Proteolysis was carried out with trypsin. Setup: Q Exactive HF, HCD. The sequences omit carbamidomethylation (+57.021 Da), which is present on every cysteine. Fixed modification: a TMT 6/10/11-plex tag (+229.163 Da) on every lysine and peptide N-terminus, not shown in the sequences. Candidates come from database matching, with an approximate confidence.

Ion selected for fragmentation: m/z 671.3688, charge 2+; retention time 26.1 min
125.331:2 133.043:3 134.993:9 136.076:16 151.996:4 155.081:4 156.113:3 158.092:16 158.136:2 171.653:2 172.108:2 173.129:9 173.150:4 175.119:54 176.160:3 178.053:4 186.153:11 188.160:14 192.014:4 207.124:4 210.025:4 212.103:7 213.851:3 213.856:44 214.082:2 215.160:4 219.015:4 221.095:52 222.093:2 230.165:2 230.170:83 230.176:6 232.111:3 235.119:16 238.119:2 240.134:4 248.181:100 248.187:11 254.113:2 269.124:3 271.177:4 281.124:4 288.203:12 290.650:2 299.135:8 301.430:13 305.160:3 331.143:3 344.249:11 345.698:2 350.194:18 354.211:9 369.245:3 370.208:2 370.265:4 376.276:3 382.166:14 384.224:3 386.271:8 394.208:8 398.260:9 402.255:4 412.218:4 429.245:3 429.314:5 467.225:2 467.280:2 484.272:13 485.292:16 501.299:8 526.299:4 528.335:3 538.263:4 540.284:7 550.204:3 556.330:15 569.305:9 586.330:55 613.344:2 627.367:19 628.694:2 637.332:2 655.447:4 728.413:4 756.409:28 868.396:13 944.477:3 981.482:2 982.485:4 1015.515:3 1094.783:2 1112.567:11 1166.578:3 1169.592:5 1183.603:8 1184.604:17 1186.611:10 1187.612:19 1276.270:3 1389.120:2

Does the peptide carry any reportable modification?
Nope.

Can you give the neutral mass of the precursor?
Using (m/z − 1.00728) × 2, the mass is 1340.723 Da.

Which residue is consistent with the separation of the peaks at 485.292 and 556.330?
A gap of 71.038 fits alanine (A), residue mass 71.037.

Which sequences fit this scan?
PASAAEPGGSLR
Probability correct: 99%

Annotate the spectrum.
230.17: intact tag | 586.33: y6 | 175.12: y1 | 756.41: b6 | 627.37: b5 | 485.29: b3 | 158.09: y1-NH3 | 556.33: b4 | 288.20: y2 | 398.26: b2 | 569.31: y6-NH3 | 299.14: internal-PGGS | 212.10: internal-PGG | 412.22: internal-PGGSL | 370.27: a2 | 728.41: a6 | 271.18: y2-NH3 | 528.34: a4 | 1015.52: y11 | 944.48: y10 | 467.28: b3-H2O

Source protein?
Phospholipid transfer protein C2CD2L (C2cd2l, Q80X80), residues 50 to 61; it is shared, with other genes numbering 1.

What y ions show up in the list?
y1, y2, y6, y10 and y11.

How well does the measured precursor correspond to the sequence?
Calculated m/z: 671.3698; error: -1.5 ppm.